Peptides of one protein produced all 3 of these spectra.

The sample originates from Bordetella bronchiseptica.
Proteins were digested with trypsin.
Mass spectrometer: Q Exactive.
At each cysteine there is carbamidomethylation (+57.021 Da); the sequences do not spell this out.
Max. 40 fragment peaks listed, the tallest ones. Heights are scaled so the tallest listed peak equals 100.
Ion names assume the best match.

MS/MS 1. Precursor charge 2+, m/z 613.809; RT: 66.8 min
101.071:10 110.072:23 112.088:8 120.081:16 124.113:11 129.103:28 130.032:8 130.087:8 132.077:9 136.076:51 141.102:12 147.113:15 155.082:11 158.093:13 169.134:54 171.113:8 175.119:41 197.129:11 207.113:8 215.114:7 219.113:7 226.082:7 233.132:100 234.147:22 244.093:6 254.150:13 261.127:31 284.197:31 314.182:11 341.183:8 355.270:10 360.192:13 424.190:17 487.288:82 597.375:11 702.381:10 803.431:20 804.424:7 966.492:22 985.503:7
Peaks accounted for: 147.113 (y1 +K), 234.147 (y2 +S), 487.288 (y5 +PGV), 702.381 (y7 +SQ), 803.431 (y8 +T), 966.492 (y9 +Y), 261.127 (b2 +M[Oxidation]L), 424.190 (b3 +Y), 129.103 (y1-H2O), 130.087 (y1-NH3), 197.129 (b2-CH4SO), 360.192 (b3-CH4SO), 233.132 (a2), 155.082 (internal PG), 254.150 (internal PGV), 341.183 (internal PGVS), 101.071 (Imm-Q), 136.076 (Imm-Y)
Sequence: M[Oxidation]LYTSQPGVSK
Match probability: 99%

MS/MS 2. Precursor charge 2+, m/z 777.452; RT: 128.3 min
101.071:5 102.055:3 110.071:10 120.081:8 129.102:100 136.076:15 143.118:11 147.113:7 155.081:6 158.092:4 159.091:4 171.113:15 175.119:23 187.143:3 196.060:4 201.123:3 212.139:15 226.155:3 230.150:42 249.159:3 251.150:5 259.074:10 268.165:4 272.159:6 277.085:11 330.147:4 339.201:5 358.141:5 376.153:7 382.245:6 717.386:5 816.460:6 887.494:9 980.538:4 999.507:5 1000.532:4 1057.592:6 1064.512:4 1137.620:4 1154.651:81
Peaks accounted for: 175.119 (y1 +R), 717.386 (y6), 816.460 (y7 +V), 887.494 (y8 +A), 1057.592 (y10 +GL), 1154.651 (y11 +P), 171.113 (b2 +GL), 272.159 (b3 +T), 158.092 (y1-NH3), 1137.620 (y11-NH3), 382.245 (b4-H2O), 143.118 (a2), 268.165 (internal PGL), 339.201 (internal PGLA), 101.071 (Imm-Q)
Sequence: GLTKPGLAVSQVIDR
Match probability: 99%

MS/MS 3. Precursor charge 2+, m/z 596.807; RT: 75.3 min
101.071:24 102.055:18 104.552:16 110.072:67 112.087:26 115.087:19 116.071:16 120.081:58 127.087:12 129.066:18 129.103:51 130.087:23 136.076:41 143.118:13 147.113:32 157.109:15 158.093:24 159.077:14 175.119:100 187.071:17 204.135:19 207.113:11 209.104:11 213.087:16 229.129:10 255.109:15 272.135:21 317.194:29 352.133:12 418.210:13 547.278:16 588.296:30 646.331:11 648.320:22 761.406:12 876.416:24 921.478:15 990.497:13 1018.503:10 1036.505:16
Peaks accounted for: 175.119 (y1 +R), 317.194 (y3 +AA), 547.278 (y5 +TE), 921.478 (y8 +FNL), 1036.505 (y9 +D), 272.135 (b2 +RD), 646.331 (b5 +FNL), 876.416 (b7 +TE), 1018.503 (b9 +AA), 157.109 (y1-H2O), 158.093 (y1-NH3), 229.129 (y2-NH3), 255.109 (b2-NH3), 990.497 (a9), 588.296 (parent-NH3++), 102.055 (Imm-E), 112.087 (Imm-R-NH3), 120.081 (Imm-F)
Sequence: RDFNLTEAAR
Match probability: 99%

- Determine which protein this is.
  LysR substrate-binding domain protein (L490_3507, A0ABR4RK61).

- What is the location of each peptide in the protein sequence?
  RDFNLTEAAR (15-24), MLYTSQPGVSK (25-35), GLTKPGLAVSQVIDR (58-72).

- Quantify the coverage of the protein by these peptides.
  36 of 314 amino acid residues (11%).